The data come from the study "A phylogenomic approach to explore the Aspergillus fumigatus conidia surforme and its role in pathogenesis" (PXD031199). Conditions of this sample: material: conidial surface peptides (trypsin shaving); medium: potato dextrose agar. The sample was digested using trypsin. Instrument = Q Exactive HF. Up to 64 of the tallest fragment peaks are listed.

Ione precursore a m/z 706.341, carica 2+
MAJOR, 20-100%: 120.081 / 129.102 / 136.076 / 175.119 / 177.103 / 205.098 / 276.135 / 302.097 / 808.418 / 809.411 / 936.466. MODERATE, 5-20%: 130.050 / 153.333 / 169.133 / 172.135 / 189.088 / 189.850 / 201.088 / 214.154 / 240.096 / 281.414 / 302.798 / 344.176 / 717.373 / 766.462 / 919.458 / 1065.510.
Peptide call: GFAAEQGSFGVWR (confident, 99%)
PTMs: none; Calculated monoisotopic mass: 1410.6680 Da; Bonds covered: 6 of 12; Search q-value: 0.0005; Precursor neutral mass: 1410.667 Da; Termini: one end was not made by the enzyme
Fragment assignments: 120.081 (imm(F)), 175.119 (y1), 177.103 (a2), 201.088 (AE internal), 205.098 (b2), 276.135 (b3), 344.176 (y2-NH3), 808.418 (y7), 936.466 (y8), 1065.510 (y9)